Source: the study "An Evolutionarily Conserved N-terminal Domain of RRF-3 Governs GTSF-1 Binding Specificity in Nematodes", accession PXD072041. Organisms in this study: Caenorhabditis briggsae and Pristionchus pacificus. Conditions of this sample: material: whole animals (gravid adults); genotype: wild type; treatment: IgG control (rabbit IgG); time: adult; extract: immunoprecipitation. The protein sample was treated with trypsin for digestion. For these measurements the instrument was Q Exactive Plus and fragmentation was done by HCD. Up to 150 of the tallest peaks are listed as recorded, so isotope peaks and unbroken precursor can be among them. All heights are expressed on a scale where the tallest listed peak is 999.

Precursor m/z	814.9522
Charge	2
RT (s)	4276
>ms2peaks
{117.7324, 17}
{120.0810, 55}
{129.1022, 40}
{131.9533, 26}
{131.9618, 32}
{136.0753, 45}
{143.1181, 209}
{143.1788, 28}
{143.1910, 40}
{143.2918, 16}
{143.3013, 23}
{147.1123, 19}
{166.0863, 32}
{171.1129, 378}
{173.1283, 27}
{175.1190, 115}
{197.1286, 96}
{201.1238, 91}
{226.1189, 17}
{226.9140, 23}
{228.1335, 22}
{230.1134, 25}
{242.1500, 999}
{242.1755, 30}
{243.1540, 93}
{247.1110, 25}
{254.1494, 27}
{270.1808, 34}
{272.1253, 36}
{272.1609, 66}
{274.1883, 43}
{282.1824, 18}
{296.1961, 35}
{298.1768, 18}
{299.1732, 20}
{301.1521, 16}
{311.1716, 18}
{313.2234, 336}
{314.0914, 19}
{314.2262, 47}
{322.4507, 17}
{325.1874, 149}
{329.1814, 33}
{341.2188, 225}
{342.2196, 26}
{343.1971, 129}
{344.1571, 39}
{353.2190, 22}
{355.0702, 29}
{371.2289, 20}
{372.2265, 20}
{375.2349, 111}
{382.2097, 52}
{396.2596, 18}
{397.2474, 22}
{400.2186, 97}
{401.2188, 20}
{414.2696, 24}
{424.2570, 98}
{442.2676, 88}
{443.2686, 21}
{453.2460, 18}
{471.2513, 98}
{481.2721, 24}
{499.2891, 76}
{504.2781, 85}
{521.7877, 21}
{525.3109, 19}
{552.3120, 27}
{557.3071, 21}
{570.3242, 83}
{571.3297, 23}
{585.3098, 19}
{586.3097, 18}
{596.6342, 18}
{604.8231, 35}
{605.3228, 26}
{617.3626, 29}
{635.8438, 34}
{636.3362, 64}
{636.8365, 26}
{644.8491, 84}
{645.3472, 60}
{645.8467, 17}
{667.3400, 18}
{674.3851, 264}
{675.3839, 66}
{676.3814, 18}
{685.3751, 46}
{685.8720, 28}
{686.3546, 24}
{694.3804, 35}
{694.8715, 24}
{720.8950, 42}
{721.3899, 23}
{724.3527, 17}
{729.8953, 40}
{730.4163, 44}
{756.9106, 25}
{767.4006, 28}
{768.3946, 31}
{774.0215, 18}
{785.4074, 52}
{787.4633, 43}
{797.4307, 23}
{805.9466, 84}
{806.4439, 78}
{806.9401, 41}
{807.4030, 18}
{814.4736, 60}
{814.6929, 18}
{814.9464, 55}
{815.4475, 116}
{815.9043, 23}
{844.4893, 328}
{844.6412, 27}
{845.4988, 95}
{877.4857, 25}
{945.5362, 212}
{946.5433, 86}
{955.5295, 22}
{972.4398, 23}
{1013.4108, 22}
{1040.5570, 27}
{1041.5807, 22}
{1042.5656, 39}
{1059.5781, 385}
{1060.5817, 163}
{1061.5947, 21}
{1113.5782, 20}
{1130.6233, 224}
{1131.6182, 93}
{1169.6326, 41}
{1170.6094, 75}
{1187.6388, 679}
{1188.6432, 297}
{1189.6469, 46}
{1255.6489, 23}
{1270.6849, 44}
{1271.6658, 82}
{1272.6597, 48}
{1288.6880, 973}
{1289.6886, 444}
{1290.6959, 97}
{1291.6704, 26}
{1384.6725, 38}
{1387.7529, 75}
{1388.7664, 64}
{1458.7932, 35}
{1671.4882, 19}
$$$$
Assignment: VAAVTGANTGLGLETVR
Certainty: 0.99
Calculated mass: 1627.8893 Da; Error: +0.3 ppm; Matched intensity: 80%; Backbone bonds with an ion: 15 of 16; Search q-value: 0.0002; Source protein: Dehydrogenase (WBGene00114628, A0A8R1UHB7); Residues: 48-64; Taxon: Pristionchus pacificus; Neutral mass: 1627.890 Da; Stretches of unproven order: V1-A2
Assignments: 175.1190 is y1 | 274.1883 is y2 | 375.2349 is y3 | 504.2781 is y4 | 617.3626 is y5 | 674.3851 is y6 | 787.4633 is y7 | 844.4893 is y8 | 945.5362 is y9 | 1059.5781 is y10 | 1130.6233 is y11 | 1187.6388 is y12 | 1288.6880 is y13 | 644.8491 is y13²⁺ | 1387.7529 is y14 | 694.3804 is y14²⁺ | 1458.7932 is y15 | 729.8953 is y15²⁺ | 171.1129 is b2 | 242.1500 is b3 | 341.2188 is b4 | 442.2676 is b5 | 499.2891 is b6 | 570.3242 is b7 | 955.5295 is b11 | 1169.6326 is y12-H2O | 1170.6094 is y12-NH3 | 1270.6849 is y13-H2O | 1271.6658 is y13-NH3 | 635.8438 is y13-H2O²⁺ | 636.3362 is y13-NH3²⁺ | 685.3751 is y14-H2O²⁺ | 720.8950 is y15-H2O²⁺ | 756.9106 is y16-NH3²⁺ | 424.2570 is b5-H2O | 481.2721 is b6-H2O | 552.3120 is b7-H2O | 667.3400 is b8-NH3 | 767.4006 is b9-H2O | 768.3946 is b9-NH3 | 143.1181 is a2 | 313.2234 is a4 | 414.2696 is a5 | 805.9466 is precursor-H2O²⁺ | 173.1283 is internal-VT-CO | 201.1238 is internal-VT | 228.1335 is internal-GLG | 230.1134 is internal-TGA | 254.1494 is internal-AVT-H2O | 272.1609 is internal-AVT | 329.1814 is internal-AVTG | 343.1971 is internal-AAVT | 344.1571 is internal-TGAN | 243.1540 is b3 iso1 | 314.2262 is a4 iso1 | 342.2196 is b4 iso1 | 443.2686 is b5 iso1 | 571.3297 is b7 iso1 | 636.8365 is y13-NH3²⁺ iso1 | 645.3472 is y13²⁺ iso1 | 645.8467 is y13²⁺ iso2 | 675.3839 is y6 iso1 | 676.3814 is y6 iso2 | 685.8720 is y14-H2O²⁺ iso1 | 721.3899 is y15-H2O²⁺ iso1 | 806.4439 is precursor-H2O²⁺ iso1 | 806.9401 is precursor-H2O²⁺ iso2 | 845.4988 is y8 iso1 | 946.5433 is y9 iso1 | 1060.5817 is y10 iso1 | 1131.6182 is y11 iso1 | 1188.6432 is y12 iso1 | 1189.6469 is y12 iso2 | 1272.6597 is y13-NH3 iso1 | 1289.6886 is y13 iso1 | 1290.6959 is y13 iso2 | 1388.7664 is y14 iso1